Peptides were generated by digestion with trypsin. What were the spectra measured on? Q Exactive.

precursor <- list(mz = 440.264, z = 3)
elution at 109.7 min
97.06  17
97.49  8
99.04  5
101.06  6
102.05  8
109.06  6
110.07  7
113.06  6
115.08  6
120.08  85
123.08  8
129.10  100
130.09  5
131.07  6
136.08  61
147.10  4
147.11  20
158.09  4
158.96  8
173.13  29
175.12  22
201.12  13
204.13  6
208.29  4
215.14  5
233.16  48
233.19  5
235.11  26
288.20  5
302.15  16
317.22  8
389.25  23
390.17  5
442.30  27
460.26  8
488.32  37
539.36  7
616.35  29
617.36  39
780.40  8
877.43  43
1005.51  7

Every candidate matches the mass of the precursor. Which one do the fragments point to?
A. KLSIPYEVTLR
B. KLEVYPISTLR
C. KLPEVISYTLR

A: KLSIPYEVTLR. Matches among the b and y ions: 7 for A, 3 for B and 3 for C.

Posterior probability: 99%
Peak labels: 175.12 = y1+ | 288.20 = y2+ | 389.25 = y3+ | 488.32 = y4+ | 617.36 = y5+ | 442.30 = b4+ | 539.36 = b5+ | 158.09 = y1-NH3+ | 102.05 = E immonium | 136.08 = Y immonium